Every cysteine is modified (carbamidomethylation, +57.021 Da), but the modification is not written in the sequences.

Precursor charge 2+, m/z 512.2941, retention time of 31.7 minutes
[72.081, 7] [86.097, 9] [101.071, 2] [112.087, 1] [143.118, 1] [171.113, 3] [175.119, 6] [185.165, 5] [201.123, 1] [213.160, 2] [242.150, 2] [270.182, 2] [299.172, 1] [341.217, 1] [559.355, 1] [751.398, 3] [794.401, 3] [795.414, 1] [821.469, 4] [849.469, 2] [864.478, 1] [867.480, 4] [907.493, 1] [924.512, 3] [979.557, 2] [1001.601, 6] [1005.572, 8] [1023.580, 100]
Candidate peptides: {"VLTEIIASR with a sodium ion in place of a proton (+21.982 Da); the site is not settled": "likely"}
Marked peaks: 72.08 [Imm-V], 86.10 [Imm-L/I], 112.09 [Imm-R-NH3], 175.12 [y(1)], 185.17 [a(2)], 213.16 [b(2)], 559.36 [y(5)], 794.40 [y(7)-NH3], 821.47 [a(8)], 849.47 [b(8)], 907.49 [y(8)-NH3], 924.51 [y(8)], 1023.58 [prec]

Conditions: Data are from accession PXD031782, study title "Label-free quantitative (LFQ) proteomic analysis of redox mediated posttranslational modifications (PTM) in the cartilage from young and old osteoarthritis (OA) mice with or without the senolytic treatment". The origin of the sample is Mus musculus. Experimental condition: strain: C57BL/6; material: knee joint cartilage; health: osteoarthritis (anterior cruciate ligament transection). Enzyme: trypsin. Run on Q Exactive HF.